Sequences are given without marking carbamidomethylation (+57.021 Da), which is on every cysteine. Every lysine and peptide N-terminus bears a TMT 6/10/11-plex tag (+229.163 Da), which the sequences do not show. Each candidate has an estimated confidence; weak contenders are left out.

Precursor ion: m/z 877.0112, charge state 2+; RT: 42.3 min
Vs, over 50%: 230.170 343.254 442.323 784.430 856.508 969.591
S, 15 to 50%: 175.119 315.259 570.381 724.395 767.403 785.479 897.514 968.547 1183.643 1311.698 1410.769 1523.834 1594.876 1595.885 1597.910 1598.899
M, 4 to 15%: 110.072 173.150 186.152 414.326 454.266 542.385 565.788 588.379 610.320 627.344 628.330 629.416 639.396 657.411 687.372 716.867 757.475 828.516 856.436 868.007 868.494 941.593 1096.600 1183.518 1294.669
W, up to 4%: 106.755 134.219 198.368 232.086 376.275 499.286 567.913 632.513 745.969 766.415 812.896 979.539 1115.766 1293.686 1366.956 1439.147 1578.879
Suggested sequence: LVQSQALPPSSLQR 99%
Mods: only the fixed ones; Formula: C74[13C]4H134N21[15N]O23; Theoretical neutral mass: 1752.0097 Da; Precursor error: -1.0 ppm; Backbone bonds with an ion: 9 of 13; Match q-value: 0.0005; Precursor neutral mass: 1752.008 Da; Residues the ladder does not order: P9-Q13
Assignments: 175.119 is y1; 230.170 is cleaved tag; 315.259 is a1; 343.254 is b1; 414.326 is a2; 442.323 is b2; 542.385 is a3; 570.381 is b3; 610.320 is int(PPSSLQ); 629.416 is a4; 639.396 is b4-18; 657.411 is b4; 687.372 is y6; 766.415 is y7-18; 767.403 is y7-17; 784.430 is y7; 828.516 is a6; 856.508 is b6; 868.007 is prec-18^2; 868.494 is prec-17^2; 897.514 is y8; 941.593 is a7; 968.547 is y9; 969.591 is b7; 1096.600 is y10; 1183.643 is y11; 1293.686 is y12-18; 1294.669 is y12-17; 1311.698 is y12; 1410.769 is y13

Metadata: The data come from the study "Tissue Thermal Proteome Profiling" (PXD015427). The specimen is from Rattus norvegicus. Thermal proteome profiling is applied to tissues from animals dosed with the histone deacetylase inhibitor panobinostat, and to whole blood, to map proteome-wide thermal stability and organ-specific target and off-target engagement. Samples heated across a temperature range are multiplexed with TMT10 labels, so each run holds several temperature points. The peptides come from proteins digested with trypsin. Data were collected with HCD fragmentation on Q Exactive.